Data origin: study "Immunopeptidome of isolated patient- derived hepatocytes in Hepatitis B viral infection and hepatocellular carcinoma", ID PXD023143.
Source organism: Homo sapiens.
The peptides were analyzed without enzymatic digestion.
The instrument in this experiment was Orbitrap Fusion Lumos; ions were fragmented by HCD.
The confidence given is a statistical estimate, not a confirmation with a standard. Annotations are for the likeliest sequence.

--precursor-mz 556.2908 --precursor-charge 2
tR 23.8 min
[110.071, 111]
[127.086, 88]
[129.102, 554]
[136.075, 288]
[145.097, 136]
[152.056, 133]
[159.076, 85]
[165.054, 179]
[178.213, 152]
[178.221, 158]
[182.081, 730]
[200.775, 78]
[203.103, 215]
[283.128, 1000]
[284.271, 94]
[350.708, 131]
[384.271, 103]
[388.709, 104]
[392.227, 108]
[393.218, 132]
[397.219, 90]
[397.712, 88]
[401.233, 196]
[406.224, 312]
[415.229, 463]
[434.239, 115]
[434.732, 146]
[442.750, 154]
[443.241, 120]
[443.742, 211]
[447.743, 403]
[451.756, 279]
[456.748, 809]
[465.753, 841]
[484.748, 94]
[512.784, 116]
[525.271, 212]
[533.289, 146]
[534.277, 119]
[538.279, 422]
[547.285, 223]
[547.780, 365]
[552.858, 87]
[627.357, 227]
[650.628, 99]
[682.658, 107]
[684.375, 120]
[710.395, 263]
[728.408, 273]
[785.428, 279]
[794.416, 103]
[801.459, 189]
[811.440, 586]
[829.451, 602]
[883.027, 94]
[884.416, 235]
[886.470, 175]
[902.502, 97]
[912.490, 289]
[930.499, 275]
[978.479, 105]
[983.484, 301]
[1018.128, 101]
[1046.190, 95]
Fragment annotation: 182.081 y1 +Y, 283.128 y2 +T, 884.416 y7, 983.484 y8 +V, 384.271 b3 +KVR, 627.357 b5 +NE, 728.408 b6 +T, 829.451 b7 +T, 415.229 b7 2+, 930.499 b8 +T, 465.753 b8 2+, 710.395 b6-H2O, 811.440 b7-H2O, 406.224 b7-H2O 2+, 912.490 b8-H2O, 456.748 b8-H2O 2+, 801.459 a7, 902.502 a8, 547.285 p-H2O 2+, 547.780 p-NH3 2+, 203.103 internal-TT, 136.075 imm Y
Plausible peptides:
- KVRNETTTY (almost certain)
Molecular formula: C47H78N14O17
Calculated mass: 1110.5669 Da
Precursor error: +0.1 ppm
Share of listed intensity explained: 57%
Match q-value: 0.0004
Protein match: Lysophosphatidic acid receptor 6 (LPAR6, P43657)
Residues: 47-55
Protein's organism: Homo sapiens
Observed mass: 1110.567 Da